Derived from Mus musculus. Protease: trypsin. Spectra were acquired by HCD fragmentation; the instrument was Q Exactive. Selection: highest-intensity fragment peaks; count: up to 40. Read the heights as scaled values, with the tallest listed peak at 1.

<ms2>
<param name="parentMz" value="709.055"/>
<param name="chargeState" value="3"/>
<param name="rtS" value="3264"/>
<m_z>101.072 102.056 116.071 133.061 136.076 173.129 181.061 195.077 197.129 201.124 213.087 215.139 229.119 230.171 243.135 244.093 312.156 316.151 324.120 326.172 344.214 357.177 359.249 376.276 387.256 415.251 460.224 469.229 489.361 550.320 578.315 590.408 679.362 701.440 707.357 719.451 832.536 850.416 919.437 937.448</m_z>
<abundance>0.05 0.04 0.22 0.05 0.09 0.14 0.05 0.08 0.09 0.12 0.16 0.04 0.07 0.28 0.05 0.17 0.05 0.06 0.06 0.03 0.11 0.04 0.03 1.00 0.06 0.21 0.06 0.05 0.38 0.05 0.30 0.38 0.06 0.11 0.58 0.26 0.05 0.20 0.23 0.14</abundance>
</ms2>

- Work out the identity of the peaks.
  {"376.28": "y1 +K(tmt)", "489.36": "y2 +L", "590.41": "y3 +T", "719.45": "y4 +E", "832.54": "y5 +L", "344.21": "b1 +(tmt)-N", "415.25": "b2 +A", "578.32": "b3 +Y", "707.36": "b4 +E", "850.42": "b5 +E(me)", "937.45": "b6 +S", "359.25": "y1-17", "701.44": "y4-18", "919.44": "b6-18", "387.26": "a2", "550.32": "a3", "679.36": "a4", "173.13": "SL-28 internal", "197.13": "TL-18 internal", "201.12": "SL internal", "215.14": "TL internal", "229.12": "LD internal", "243.14": "LE internal", "244.09": "DQ internal", "316.15": "SLD internal", "357.18": "LDQ internal", "101.07": "Imm-Q", "102.06": "Imm-E", "136.08": "Imm-Y", "230.17": "intact tag"}

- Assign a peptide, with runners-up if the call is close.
  1) (tmt)-NAYEE(me)SLDQLETLK(tmt) (0.90)

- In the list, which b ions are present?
  b1, b2, b3, b4, b5 and b6.

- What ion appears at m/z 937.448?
  The peak at m/z 937.448 is b6: the first 6 residues (NAYEES), charge 1+.

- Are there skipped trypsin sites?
  Missed cleavages: none.

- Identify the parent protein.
  Myosin-2 (Myh2, G3UW82), residues 1493 to 1506 (shared; other genes: 1).